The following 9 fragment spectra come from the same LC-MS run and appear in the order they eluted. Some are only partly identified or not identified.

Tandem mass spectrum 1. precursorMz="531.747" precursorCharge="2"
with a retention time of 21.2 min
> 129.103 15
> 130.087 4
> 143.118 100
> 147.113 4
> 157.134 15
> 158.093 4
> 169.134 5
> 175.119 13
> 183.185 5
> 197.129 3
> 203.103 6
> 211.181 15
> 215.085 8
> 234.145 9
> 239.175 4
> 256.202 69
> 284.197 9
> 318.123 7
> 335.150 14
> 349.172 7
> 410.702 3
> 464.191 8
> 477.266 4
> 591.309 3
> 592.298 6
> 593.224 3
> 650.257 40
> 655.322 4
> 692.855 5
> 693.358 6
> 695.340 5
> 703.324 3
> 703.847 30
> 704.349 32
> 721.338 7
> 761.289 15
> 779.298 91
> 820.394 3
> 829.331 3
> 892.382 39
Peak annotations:
175.119 y1 +R
335.150 y2 +C(cam)
464.191 y3 +E
650.257 y5 +GE
779.298 y6 +E
892.382 y7 +L
284.197 b2 +(cam)-LL
158.093 y1-NH3
318.123 y2-NH3
761.289 y6-H2O
143.118 a1
256.202 a2
First choice: (cam)-LLEGEEC(cam)R (very likely, 85%)
Formula: C42H71N13O17S | Bonds covered: 6 of 7 | Precursor neutral mass: 1061.479 Da

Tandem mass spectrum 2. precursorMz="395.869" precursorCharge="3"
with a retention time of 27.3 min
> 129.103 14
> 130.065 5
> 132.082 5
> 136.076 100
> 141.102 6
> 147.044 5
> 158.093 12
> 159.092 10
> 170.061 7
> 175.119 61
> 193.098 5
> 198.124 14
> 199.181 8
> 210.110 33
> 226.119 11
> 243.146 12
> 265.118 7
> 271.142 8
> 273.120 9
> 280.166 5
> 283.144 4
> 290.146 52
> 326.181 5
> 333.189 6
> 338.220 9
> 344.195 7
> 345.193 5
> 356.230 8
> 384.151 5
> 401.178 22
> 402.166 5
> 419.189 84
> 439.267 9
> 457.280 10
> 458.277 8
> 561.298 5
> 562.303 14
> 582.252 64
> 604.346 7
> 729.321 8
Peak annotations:
175.119 y1 +R
290.146 y2 +D
419.189 y3 +E
582.252 y4 +Y
729.321 y5 +F
243.146 b2 +(cam)-GK
356.230 b3 +I
457.280 b4 +T
604.346 b5 +F
158.093 y1-NH3
273.120 y2-NH3
401.178 y3-H2O
402.166 y3-NH3
226.119 b2-NH3
338.220 b3-H2O
439.267 b4-H2O
136.076 immonium Y
First choice: (cam)-GKITFYEDR (toss-up, 60%); else GK(cam)ITFYEDR (long shot, 10%)
The peaks do not settle the modification site.
Precursor neutral mass: 1184.585 Da

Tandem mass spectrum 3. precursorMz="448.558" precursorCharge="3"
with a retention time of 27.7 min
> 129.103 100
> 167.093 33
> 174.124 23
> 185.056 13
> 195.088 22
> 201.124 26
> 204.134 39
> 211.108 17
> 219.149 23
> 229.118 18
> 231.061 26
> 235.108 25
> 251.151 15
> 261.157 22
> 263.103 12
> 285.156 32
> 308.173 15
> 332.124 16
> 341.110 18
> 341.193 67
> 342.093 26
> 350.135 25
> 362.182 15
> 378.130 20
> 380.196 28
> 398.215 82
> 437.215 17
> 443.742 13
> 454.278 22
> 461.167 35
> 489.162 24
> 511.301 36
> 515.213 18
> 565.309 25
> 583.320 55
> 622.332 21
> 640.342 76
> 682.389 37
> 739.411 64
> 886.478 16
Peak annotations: nothing assigned
First choice: no confident match
Precursor neutral mass: 1342.652 Da

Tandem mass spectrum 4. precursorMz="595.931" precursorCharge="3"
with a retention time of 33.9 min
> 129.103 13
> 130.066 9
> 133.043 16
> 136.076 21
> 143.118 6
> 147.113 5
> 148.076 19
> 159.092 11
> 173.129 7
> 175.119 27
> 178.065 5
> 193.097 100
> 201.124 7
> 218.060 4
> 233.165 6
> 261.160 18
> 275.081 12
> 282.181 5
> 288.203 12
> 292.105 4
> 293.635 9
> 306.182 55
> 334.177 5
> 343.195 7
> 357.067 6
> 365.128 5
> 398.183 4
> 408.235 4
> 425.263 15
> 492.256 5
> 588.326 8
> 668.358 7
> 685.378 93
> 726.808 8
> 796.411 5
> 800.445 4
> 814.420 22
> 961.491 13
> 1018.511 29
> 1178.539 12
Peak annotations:
175.119 y1 +R
288.203 y2 +I
425.263 y3 +H
588.326 y4 +Y
685.378 y5 +P
343.195 y5^2
814.420 y6 +E
961.491 y7 +F
1018.511 y8 +G
1178.539 y9 +C(cam)
726.808 y12^2 +GGC(cam)
334.177 b2 +(cam)-YI
408.235 y3-NH3
668.358 y5-NH3
796.411 y6-H2O
193.097 a1
306.182 a2
218.060 int(GC(cam))
275.081 int(GGC(cam))
365.128 int(C(cam)GF)
398.183 int(PYH)
133.043 immonium C(cam)
136.076 immonium Y
First choice: (cam)-YIGGC(cam)C(cam)GFEPYHIR (likely, 70%)
Precursor neutral mass: 1784.771 Da

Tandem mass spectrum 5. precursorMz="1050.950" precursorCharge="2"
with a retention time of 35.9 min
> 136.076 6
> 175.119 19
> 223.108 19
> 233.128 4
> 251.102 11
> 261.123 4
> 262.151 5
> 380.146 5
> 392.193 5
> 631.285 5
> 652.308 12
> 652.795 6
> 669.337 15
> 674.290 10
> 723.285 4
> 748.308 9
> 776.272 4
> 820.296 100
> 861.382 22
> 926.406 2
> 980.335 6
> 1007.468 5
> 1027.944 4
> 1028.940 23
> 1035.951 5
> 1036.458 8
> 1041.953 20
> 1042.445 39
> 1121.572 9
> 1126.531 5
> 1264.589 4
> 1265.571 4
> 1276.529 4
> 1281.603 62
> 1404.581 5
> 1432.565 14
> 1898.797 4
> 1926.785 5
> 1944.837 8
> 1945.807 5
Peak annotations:
175.119 y1 +R
262.151 y2 +S
669.337 y5 +PYF
1121.572 y9
1281.603 y10 +C(cam)
861.382 y14^2
251.102 b2 +SY
380.146 b3 +E
820.296 b7
980.335 b8 +C(cam)
1432.565 b12
1926.785 b16
392.193 y3-NH3
652.308 y5-NH3
1264.589 y10-NH3
223.108 a2
1898.797 a16
1041.953 precursor-H2O^2
1042.445 precursor-NH3^2
233.128 int(PY-CO)
261.123 int(PY)
136.076 immonium Y
First choice: SYETTTDC(cam)PNLQPYFSR and a sodium ion in place of a proton (+21.982 Da), position not fixed by the fragments (toss-up, 40%)
Precursor neutral mass: 2099.885 Da

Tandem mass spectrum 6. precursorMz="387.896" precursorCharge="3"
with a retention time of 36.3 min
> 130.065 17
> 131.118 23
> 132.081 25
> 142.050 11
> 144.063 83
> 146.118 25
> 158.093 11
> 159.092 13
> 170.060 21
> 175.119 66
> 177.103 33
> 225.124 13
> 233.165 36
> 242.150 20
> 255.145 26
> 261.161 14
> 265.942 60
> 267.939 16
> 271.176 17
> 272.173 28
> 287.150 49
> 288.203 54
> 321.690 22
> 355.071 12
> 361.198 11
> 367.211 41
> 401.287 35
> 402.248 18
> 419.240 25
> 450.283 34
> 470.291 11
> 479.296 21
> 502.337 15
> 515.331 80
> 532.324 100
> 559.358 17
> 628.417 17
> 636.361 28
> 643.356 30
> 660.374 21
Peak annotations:
175.119 y1 +R
288.203 y2 +L
401.287 y3 +L
502.337 y4 +T
559.358 y5 +G
479.296 y8^2 +RLE
361.198 b2 +(cam)-FR
158.093 y1-NH3
271.176 y2-NH3
470.291 y8-H2O^2
177.103 a1
First choice: (cam)-FRLEGTLLR (likely, 80%)
Precursor neutral mass: 1160.666 Da

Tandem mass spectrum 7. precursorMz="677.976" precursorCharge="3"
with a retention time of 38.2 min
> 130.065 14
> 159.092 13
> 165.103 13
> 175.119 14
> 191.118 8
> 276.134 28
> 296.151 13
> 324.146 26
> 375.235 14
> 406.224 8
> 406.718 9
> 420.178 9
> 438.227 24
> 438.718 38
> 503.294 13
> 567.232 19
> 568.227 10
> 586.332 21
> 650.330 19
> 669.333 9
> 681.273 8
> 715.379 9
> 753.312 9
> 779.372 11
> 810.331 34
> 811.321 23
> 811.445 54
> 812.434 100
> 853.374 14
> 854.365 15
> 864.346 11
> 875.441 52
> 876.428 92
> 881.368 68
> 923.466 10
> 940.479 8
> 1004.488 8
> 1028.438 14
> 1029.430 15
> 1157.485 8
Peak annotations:
175.119 y1 +R
375.235 y3 +SL
503.294 y4 +Q
650.330 y5 +M(ox)
779.372 y6 +Q(deam)
876.428 y7 +P
438.718 y7^2
1004.488 y8 +Q
324.146 b2 +HW
567.232 b4 +NE
753.312 b5 +W
810.331 b6 +G
881.368 b7 +A
1028.438 b8 +F
586.332 y5-CH4SO
715.379 y6-CH4SO
406.718 y7-CH4SO^2
940.479 y8-CH4SO
420.178 b3-H2O
864.346 b7-NH3
296.151 a2
853.374 a7
276.134 int(FQ)
159.092 immonium W
First choice: HWNEWGAFQPQ(deam)M(ox)QSLR (toss-up, 60%); else HWNEWGAFQ(deam)PQM(ox)QSLR (long shot, 35%)
The peaks do not settle the modification site.
Precursor neutral mass: 2030.906 Da

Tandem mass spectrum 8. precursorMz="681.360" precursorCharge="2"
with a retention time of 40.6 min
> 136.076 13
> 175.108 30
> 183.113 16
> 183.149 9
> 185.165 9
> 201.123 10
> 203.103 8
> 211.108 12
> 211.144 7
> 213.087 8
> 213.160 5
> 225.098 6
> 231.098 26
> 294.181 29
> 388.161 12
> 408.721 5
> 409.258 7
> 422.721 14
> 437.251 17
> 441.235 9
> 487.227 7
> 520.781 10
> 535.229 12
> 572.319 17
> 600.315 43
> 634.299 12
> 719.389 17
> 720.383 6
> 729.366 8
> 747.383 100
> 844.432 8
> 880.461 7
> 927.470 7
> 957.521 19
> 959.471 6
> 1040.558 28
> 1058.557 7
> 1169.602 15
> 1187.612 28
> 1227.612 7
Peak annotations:
175.108 y2 +VG
213.160 b2 +IV
437.251 b4 +SH
600.315 b5 +Y
747.383 b6 +F
844.432 b7 +P
422.721 b7^2
957.521 b8 +L
1187.612 b10 +TE
729.366 b6-H2O
1040.558 b9-H2O
520.781 b9-H2O^2
1169.602 b10-H2O
185.165 a2
409.258 a4
572.319 a5
719.389 a6
183.149 int(PL-CO)
203.103 int(TE-CO)
211.144 int(PL)
213.087 int(TE-H2O)
225.098 int(SH)
231.098 int(TE)
388.161 int(SHY)
441.235 int(PLTE)
487.227 int(VSHY)
535.229 int(SHYF)
136.076 immonium Y
First choice: IVSHYFPLTEVG (near certain, 99%)
Formula: C65H96N14O18 | Bonds covered: 7 of 11 | Precursor neutral mass: 1360.705 Da | Specificity: one end was not made by the enzyme

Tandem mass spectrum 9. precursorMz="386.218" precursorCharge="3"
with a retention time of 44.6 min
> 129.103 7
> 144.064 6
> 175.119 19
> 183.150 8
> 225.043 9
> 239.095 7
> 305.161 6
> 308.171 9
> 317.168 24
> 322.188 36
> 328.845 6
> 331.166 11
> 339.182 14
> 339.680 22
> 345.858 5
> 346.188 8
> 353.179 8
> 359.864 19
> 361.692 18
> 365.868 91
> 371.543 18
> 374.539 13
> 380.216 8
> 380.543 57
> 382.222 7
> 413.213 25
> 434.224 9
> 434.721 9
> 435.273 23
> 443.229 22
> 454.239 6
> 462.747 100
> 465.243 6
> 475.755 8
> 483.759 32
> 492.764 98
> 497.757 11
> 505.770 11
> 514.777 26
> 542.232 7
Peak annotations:
175.119 y1 +R
322.188 y2 +F
435.273 y3 +L
465.243 y7^2
514.777 y8^2 +V
361.692 b6^2
305.161 y2-NH3
505.770 y8-H2O^2
353.179 b6-NH3^2
380.216 precursor-H2O^3
380.543 precursor-NH3^3
First choice: KVTILELFR and a calcium ion in place of two protons (+37.947 Da), position not fixed by the fragments (very likely, 90%)
Precursor neutral mass: 1155.632 Da

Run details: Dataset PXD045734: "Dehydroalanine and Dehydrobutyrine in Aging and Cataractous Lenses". Sample source (organism): Homo sapiens. Sample details: material: lens fiber cells; extract: urea-insoluble fraction. The proteins underwent trypsin digestion. MS2 spectra: HCD, acquired on Q Exactive.